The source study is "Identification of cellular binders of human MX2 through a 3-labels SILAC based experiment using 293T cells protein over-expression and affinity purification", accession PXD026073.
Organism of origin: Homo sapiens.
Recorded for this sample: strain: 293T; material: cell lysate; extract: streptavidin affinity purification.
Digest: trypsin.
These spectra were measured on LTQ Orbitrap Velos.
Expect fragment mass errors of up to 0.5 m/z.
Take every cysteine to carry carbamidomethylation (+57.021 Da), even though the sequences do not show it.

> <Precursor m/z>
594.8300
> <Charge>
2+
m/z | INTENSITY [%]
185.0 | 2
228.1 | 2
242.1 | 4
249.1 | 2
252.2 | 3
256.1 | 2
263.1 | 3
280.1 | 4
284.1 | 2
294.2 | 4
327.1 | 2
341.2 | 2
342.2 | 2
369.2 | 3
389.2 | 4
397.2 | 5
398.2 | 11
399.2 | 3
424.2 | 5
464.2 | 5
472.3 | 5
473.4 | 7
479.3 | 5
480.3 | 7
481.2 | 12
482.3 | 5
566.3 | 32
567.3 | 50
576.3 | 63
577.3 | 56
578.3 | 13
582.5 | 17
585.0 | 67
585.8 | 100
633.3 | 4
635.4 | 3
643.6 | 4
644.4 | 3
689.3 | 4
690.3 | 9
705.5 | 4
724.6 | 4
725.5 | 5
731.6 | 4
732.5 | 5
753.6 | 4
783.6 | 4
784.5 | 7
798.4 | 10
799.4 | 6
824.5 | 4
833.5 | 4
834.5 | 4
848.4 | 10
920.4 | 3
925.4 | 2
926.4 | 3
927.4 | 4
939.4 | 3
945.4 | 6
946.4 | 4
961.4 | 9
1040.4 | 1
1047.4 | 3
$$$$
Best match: QVIGTGSFFPK(+8.01)
Chance of being right: 98%
Precursor error: +2.1 ppm | Share of listed intensity explained: 25% | Bonds covered: 6 of 10 | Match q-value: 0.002 | Protein match: Four and a half LIM domains protein 1 (FHL1, Q13642) | Protein positions: 134-144 | Taxon: Homo sapiens
Assignments: 228.1: b2, 252.2: y2, 341.2: b3, 398.2: b4, 481.2: b5-H2O or y9^2, 585.8: precursor-H2O^2, 633.3: y5, 690.3: y6, 848.4: y8, 920.4: b9-NH3, 961.4: y9